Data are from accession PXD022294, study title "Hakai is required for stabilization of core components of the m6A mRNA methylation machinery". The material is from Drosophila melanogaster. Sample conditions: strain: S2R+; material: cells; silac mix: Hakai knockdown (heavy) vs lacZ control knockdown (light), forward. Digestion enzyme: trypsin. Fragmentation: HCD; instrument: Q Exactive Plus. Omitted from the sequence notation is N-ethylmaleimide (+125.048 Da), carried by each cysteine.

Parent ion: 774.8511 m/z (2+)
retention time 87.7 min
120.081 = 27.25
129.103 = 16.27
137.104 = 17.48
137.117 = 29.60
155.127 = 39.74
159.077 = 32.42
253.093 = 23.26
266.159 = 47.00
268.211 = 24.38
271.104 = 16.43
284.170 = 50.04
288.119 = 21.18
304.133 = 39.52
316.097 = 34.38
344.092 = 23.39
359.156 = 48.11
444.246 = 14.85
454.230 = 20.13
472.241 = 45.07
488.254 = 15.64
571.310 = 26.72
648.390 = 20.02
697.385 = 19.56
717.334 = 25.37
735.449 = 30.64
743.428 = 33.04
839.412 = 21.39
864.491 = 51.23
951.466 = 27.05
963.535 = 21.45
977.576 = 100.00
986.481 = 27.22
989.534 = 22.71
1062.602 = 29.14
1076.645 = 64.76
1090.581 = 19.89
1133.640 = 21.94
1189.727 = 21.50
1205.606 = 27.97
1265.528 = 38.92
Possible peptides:
#1 DCDTCIK[+8.0142]LDEK[+8.0142] | 99%
Chemical formula: C51[13C]12H101N11[15N]4O25S2; Monoisotopic mass: 1547.6818 Da; Error: +3.7 ppm; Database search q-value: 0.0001; Protein match: Stress-induced-phosphoprotein 1 (Stip1, Q9VPN5); Position in protein: 366-376; Precursor neutral mass: 1547.688 Da; Order not shown by the fragments: C5-I6, K7-D9
Peak labels:
| m/z | ion |
|---|---|
| 284.170 | y2 |
| 266.159 | y2-H2O |
| 155.127 | y1 |
| 1265.528 | b9 |
| 316.097 | a2 |
| 137.117 | y1-H2O |
| 1205.606 | y9 |
| 717.334 | y10(2+) |
| 344.092 | b2 |
| 989.534 | y7 |
| 648.390 | y5 |
| 1090.581 | y8 |